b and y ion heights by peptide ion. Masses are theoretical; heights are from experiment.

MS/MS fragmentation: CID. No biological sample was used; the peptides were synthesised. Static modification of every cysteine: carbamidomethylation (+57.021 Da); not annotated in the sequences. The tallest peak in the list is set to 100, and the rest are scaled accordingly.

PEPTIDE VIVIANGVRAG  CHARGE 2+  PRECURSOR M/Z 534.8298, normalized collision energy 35
BEGIN PEAKS
147.076 / 1 y2
213.160 / 28 b2
230.137 / 1 y5^2
287.159 / 1 y6^2
303.178 / 35 y3
312.228 / 28 b3
379.219 / 1 y8^2
402.246 / 9 y4
425.312 / 19 b4
428.754 / 19 y9^2
459.267 / 20 y5
461.795 / 100 b9^2
485.296 / 2 y10^2
496.349 / 24 b5
497.314 / 37 b10^2
573.310 / 39 y6
610.392 / 10 b6
644.347 / 50 y7
667.414 / 5 b7
757.432 / 43 y8
766.482 / 21 b8
856.500 / 55 y9
922.583 / 19 b9
969.584 / 1 y10
993.620 / 1 b10
END PEAKS

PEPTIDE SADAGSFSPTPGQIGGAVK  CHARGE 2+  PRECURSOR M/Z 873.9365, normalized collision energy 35
BEGIN PEAKS
246.181 / 1 y2
274.103 / 1 b3
317.218 / 2 y3
345.140 / 1 b4
374.240 / 1 y4
402.162 / 2 b5
431.261 / 12 y5
464.267 / 2 y10^2
489.194 / 4 b6
544.345 / 8 y6
556.309 / 1 y12^2
636.262 / 10 b7
672.404 / 1 y7
673.359 / 1 y14^2
701.870 / 3 y15^2
723.294 / 30 b8
729.425 / 3 y8
737.388 / 7 y16^2
794.902 / 6 y17^2
826.478 / 52 y9
830.420 / 1 y18^2
921.395 / 17 b10
927.526 / 4 y10
1024.579 / 100 y11
1075.469 / 1 b12
1111.611 / 61 y12
1203.528 / 4 b13
1258.679 / 15 y13
1316.612 / 9 b14
1345.711 / 4 y14
1373.633 / 2 b15
1402.733 / 4 y15
1430.655 / 1 b16
1501.692 / 2 b17
1600.760 / 6 b18
END PEAKS

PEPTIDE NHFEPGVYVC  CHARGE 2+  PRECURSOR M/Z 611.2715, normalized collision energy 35
BEGIN PEAKS
179.048 / 22 y1
278.117 / 24 y2
391.185 / 4 b7^2
399.178 / 1 b3
441.180 / 74 y3
472.717 / 8 b8^2
522.251 / 38 b9^2
528.220 / 49 b4
540.249 / 12 y4
597.270 / 1 y5
682.294 / 4 b6
694.323 / 38 y6
781.363 / 100 b7
823.365 / 3 y7
944.426 / 59 b8
970.434 / 2 y8
1043.495 / 76 b9
END PEAKS

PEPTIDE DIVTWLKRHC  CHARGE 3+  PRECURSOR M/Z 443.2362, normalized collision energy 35
BEGIN PEAKS
179.048 / 1 y1
229.118 / 6 b2
300.655 / 1 y4^2
316.107 / 1 y2
328.187 / 1 b3
357.197 / 1 y5^2
429.234 / 1 b4
450.237 / 1 y6^2
472.209 / 1 y3
500.761 / 10 y7^2
550.295 / 100 y8^2
575.330 / 1 b9^2
600.303 / 1 y4
606.837 / 1 y9^2
615.314 / 1 b5
713.388 / 1 y5
728.398 / 1 b6
899.467 / 1 y6
1000.515 / 1 y7
1012.594 / 1 b8
END PEAKS

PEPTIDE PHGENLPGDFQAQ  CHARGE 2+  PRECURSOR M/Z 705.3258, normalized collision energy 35
BEGIN PEAKS
218.114 / 4 y2
235.119 / 1 b2
292.140 / 1 b3
346.172 / 2 y3
373.185 / 1 b7^2
421.183 / 2 b4
459.209 / 1 b9^2
493.241 / 6 y4
532.743 / 1 b10^2
535.226 / 3 b5
596.773 / 12 b11^2
608.267 / 1 y5
632.291 / 44 b12^2
648.310 / 85 b6
665.289 / 3 y6
745.363 / 8 b7
762.342 / 100 y7
802.384 / 2 b8
875.426 / 5 y8
917.411 / 15 b9
989.469 / 2 y9
1064.480 / 9 b10
1118.511 / 1 y10
1175.533 / 2 y11
1192.538 / 17 b11
1263.575 / 15 b12
1312.592 / 1 y12
END PEAKS

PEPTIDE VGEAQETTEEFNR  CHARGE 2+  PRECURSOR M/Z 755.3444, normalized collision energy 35
BEGIN PEAKS
286.140 / 7 b3
289.162 / 10 y2
357.177 / 14 b4
398.185 / 1 y6^2
436.230 / 31 y3
485.235 / 14 b5
513.230 / 1 y8^2
565.273 / 54 y4
577.260 / 3 y9^2
612.778 / 6 y10^2
614.278 / 18 b6
677.299 / 8 y11^2
694.315 / 37 y5
705.810 / 10 y12^2
715.326 / 10 b7
795.363 / 57 y6
816.373 / 5 b8
896.411 / 100 y7
945.416 / 14 b9
1025.453 / 89 y8
1074.459 / 13 b10
1153.512 / 49 y9
1221.527 / 9 b11
1224.549 / 24 y10
1335.570 / 7 b12
1353.592 / 2 y11
1410.613 / 1 y12
END PEAKS

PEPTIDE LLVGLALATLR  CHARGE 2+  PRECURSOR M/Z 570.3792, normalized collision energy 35
BEGIN PEAKS
175.119 / 5 y1
227.175 / 42 b2
288.203 / 16 y2
322.708 / 1 y6^2
326.244 / 15 b3
379.250 / 2 y7^2
383.265 / 12 b4
389.251 / 61 y3
407.761 / 1 y8^2
460.288 / 79 y4
496.349 / 49 b5
513.837 / 5 y10^2
567.386 / 1 b6
573.372 / 18 y5
644.409 / 100 y6
680.471 / 53 b7
751.508 / 43 b8
757.493 / 20 y7
814.515 / 88 y8
852.555 / 11 b9
913.583 / 98 y9
965.639 / 3 b10
1026.667 / 1 y10
END PEAKS

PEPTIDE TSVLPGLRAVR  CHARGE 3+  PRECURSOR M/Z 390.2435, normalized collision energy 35
BEGIN PEAKS
175.119 / 1 y1
189.087 / 10 b2
251.166 / 1 y4^2
274.187 / 1 y2
288.155 / 2 b3
336.219 / 1 y6^2
345.224 / 1 y3
384.746 / 24 y7^2
401.239 / 1 b4
412.753 / 1 b8^2
441.288 / 16 y8^2
448.272 / 1 b9^2
490.822 / 100 y9^2
497.806 / 1 b10^2
498.292 / 1 b5
534.338 / 7 y10^2
555.314 / 1 b6
614.410 / 1 y5
668.398 / 1 b7
END PEAKS

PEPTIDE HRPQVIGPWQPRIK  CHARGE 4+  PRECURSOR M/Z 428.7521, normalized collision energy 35
BEGIN PEAKS
131.078 / 5 b3^3
139.438 / 1 y3^3
147.113 / 6 y1
147.587 / 6 b2^2
171.788 / 1 y4^3
196.114 / 1 b3^2
214.475 / 1 y5^3
244.482 / 3 b6^3
257.179 / 14 y4^2
260.143 / 6 b4^2
260.197 / 6 y2
263.489 / 1 b7^3
276.501 / 2 y6^3
294.167 / 5 b2
295.840 / 5 b8^3
308.852 / 3 y7^3
309.677 / 7 b5^2
321.208 / 2 y5^2
357.866 / 33 b9^3
365.554 / 6 y9^3
366.219 / 4 b6^2
391.220 / 2 b3
394.730 / 43 b7^2
398.577 / 4 y10^3
400.553 / 13 b10^3
414.248 / 8 y6^2
432.904 / 1 b11^3
443.256 / 25 b8^2
462.774 / 3 y7^2
473.614 / 2 y12^3
484.937 / 10 b12^3
491.285 / 5 y8^2
513.351 / 100 y4
519.279 / 3 b4
522.632 / 25 b13^3
536.296 / 36 b9^2
547.827 / 4 y9^2
597.361 / 1 y10^2
600.325 / 8 b10^2
618.347 / 3 b5
641.409 / 9 y5
661.391 / 1 y11^2
731.431 / 3 b6
783.444 / 1 b13^2
788.453 / 3 b7
827.489 / 1 y6
1071.585 / 1 b9
END PEAKS

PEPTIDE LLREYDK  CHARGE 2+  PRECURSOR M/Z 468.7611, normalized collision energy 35
BEGIN PEAKS
147.113 / 10 y1
227.175 / 3 b2
262.140 / 6 y2
338.195 / 1 b5^2
355.677 / 1 y5^2
383.277 / 5 b3
395.708 / 3 b6^2
412.219 / 7 y6^2
425.203 / 15 y3
512.319 / 18 b4
554.246 / 3 y4
675.382 / 19 b5
710.347 / 11 y5
790.409 / 100 b6
823.431 / 4 y6
END PEAKS

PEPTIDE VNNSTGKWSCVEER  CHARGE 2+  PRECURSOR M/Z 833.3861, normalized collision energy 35
BEGIN PEAKS
304.162 / 14 y2
328.162 / 3 b3
415.194 / 4 b4
433.204 / 6 y3
444.222 / 2 b8^2
516.241 / 4 b5
532.273 / 9 y4
547.258 / 6 y8^2
573.263 / 4 b6
575.769 / 4 y9^2
617.288 / 2 b11^2
626.293 / 1 y10^2
669.809 / 16 y11^2
692.303 / 19 y5
701.358 / 9 b7
726.830 / 30 y12^2
746.330 / 4 b13^2
779.335 / 77 y6
783.852 / 19 y13^2
887.437 / 17 b8
965.415 / 100 y7
974.469 / 7 b9
1093.510 / 17 y8
1134.500 / 3 b10
1150.531 / 39 y9
1233.568 / 3 b11
1251.579 / 17 y10
1338.611 / 8 y11
1362.611 / 14 b12
1452.654 / 4 y12
1491.653 / 5 b13
END PEAKS

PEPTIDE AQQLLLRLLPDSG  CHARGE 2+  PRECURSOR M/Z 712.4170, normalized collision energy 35
BEGIN PEAKS
278.098 / 1 y3
328.162 / 1 b3
375.151 / 52 y4
379.214 / 1 y7^2
412.261 / 1 b7^2
441.246 / 1 b4
468.803 / 1 b8^2
488.235 / 7 y5
492.298 / 1 y9^2
525.345 / 2 b9^2
554.330 / 2 b5
573.872 / 1 b10^2
601.319 / 2 y6
612.869 / 1 y11^2
631.385 / 1 b11^2
667.414 / 2 b6
674.901 / 7 b12^2
757.420 / 3 y7
823.515 / 2 b7
870.504 / 3 y8
936.599 / 9 b8
983.588 / 1 y9
1049.683 / 100 b9
1096.672 / 1 y10
1146.736 / 1 b10
1224.731 / 1 y11
1261.763 / 1 b11
END PEAKS

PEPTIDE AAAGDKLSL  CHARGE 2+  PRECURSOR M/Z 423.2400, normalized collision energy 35
BEGIN PEAKS
132.102 / 6 y1
143.081 / 24 b2
214.119 / 11 b3
219.134 / 15 y2
230.660 / 1 y4^2
257.635 / 1 b6^2
271.140 / 4 b4
288.174 / 1 y5^2
314.177 / 1 b7^2
332.218 / 1 y3
352.203 / 30 y7^2
357.693 / 4 b8^2
386.167 / 4 b5
387.721 / 8 y8^2
460.313 / 3 y4
514.262 / 3 b6
575.340 / 8 y5
627.346 / 20 b7
632.361 / 37 y6
703.398 / 100 y7
714.378 / 25 b8
774.436 / 2 y8
END PEAKS